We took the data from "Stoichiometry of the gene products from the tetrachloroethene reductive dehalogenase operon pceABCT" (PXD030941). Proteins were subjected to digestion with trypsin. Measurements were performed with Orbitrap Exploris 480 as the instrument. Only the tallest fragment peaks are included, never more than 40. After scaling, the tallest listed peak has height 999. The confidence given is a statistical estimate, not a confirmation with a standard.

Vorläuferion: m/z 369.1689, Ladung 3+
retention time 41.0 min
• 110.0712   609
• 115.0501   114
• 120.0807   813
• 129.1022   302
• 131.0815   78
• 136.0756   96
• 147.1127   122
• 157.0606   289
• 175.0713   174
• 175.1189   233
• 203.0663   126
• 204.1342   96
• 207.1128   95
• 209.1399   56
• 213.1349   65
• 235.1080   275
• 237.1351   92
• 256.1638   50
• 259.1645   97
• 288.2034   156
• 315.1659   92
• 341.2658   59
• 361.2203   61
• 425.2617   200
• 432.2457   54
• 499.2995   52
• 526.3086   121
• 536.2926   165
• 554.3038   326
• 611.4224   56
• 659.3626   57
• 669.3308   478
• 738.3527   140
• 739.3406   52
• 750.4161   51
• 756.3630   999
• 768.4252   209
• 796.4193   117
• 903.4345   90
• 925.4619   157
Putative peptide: SDFSDEHLR
How sure: very high, 99%
Formula: C46H68N14O18; Calculated mass: 1104.4836 Da; Error: +1.1 ppm; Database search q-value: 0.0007; Residues whose order the peaks leave open: S1-D2
Fragment matches:
mz,ion
110.0712,imm H
120.0807,imm F
175.0713,a(2)
175.1189,y(1)
203.0663,b(2)
207.1128,FS-CO internal
213.1349,y(3)++
235.1080,FS internal
288.2034,y(2)
425.2617,y(3)
536.2926,y(4)-H2O
554.3038,y(4)
669.3308,y(5)
738.3527,y(6)-H2O
739.3406,y(6)-NH3
756.3630,y(6)
903.4345,y(7)
Probably mixed in: HVLHTAHELVEGK [z=4] - y(1) 147.1127, y(2) 204.1342, b(2) 237.1351, y(4) 432.2457, b(6) 659.3626, b(7) 796.4193, b(8) 925.4619